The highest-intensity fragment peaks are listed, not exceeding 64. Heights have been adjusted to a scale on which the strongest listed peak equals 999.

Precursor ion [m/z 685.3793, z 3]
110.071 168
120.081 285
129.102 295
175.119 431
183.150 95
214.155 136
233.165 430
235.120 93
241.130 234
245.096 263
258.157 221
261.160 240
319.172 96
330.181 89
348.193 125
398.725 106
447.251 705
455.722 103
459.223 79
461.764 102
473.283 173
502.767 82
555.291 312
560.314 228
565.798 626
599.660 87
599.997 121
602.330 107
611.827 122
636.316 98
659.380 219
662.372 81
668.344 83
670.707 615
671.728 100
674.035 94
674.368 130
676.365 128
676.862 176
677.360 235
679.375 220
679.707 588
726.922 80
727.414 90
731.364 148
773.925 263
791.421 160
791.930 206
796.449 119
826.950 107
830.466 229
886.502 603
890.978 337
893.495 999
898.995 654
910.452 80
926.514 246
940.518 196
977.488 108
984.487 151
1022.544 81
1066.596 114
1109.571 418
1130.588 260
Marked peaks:
mz,ion
898.995,y15++
679.707,precursor-NH3+++
175.119,y1
890.978,b15++
120.081,imm F
773.925,y13++
241.130,b2-NH3
830.466,y14++
258.157,b2
679.375,precursor-H2O+++
791.930,b13++ 13C
473.283,y4
110.071,imm H
791.421,b13++
984.487,y8-NH3
731.364,y6
602.330,y5
826.950,b14++
461.764,b8-H2O++
Putative peptide: TRHIFLATLNREEAQVR
Certainty: 0.99
Close rivals: n/a
Mass error: -1.0 ppm
Share of listed intensity explained: 33%
Cleavages seen: 9 of 16
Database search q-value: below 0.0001
Protein: PpiC-type peptidyl-prolyl cis-trans isomerase (Amuc_0167, B2ULW7)
Measured neutral mass: 2053.116 Da

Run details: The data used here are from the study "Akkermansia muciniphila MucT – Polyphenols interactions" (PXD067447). Species sampled: Akkermansia muciniphila ATCC BAA-835. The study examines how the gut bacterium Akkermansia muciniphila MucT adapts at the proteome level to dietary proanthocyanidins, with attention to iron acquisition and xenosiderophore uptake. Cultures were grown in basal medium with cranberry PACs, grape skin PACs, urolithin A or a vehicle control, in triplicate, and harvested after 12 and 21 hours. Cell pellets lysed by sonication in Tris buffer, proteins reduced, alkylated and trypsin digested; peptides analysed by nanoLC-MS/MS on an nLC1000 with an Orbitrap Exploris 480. Sample details: strain: MucT (ATCC BAA-835); material: cells; medium: basal medium; treatment: vehicle control; time: 21 h. Digestion was done with trypsin. The mass spectrometer used was Orbitrap Exploris 480, with HCD as the fragmentation method.